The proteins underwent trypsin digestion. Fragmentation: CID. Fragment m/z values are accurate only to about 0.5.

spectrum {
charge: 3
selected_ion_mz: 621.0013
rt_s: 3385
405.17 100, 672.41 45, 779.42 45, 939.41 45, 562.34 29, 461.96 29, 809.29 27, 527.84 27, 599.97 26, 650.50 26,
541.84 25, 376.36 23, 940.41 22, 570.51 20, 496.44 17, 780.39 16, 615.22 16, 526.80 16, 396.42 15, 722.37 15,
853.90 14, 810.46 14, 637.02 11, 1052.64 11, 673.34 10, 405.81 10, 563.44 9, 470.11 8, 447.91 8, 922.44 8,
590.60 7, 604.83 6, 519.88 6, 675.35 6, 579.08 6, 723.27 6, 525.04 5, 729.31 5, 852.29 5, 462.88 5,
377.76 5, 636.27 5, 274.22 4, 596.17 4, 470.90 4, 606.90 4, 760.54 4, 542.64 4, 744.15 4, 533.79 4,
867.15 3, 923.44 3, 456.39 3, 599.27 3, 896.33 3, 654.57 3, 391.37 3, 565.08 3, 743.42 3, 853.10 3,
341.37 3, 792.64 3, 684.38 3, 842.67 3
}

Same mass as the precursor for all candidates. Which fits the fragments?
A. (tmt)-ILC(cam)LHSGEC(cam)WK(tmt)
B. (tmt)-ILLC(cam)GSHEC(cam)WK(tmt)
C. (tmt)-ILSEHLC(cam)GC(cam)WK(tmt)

C, peptide (tmt)-ILSEHLC(cam)GC(cam)WK(tmt).

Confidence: secure
Peak identities:
376.36  y(1)
396.42  b(5)-H2O++
405.17  b(5)++
456.39  b(2)
461.96  b(6)++
470.11  y(5)++
526.80  y(6)++
541.84  b(7)++
562.34  y(2)
563.44  y(2) isotope
570.51  b(8)++
615.22  p-H2O+++
650.50  b(9)++
672.41  b(4)
673.34  b(4) isotope
722.37  y(3)
723.27  y(3) isotope
743.42  b(10)++
779.42  y(4)
780.39  y(4) isotope
939.41  y(5)
940.41  y(5) isotope
1052.64  y(6)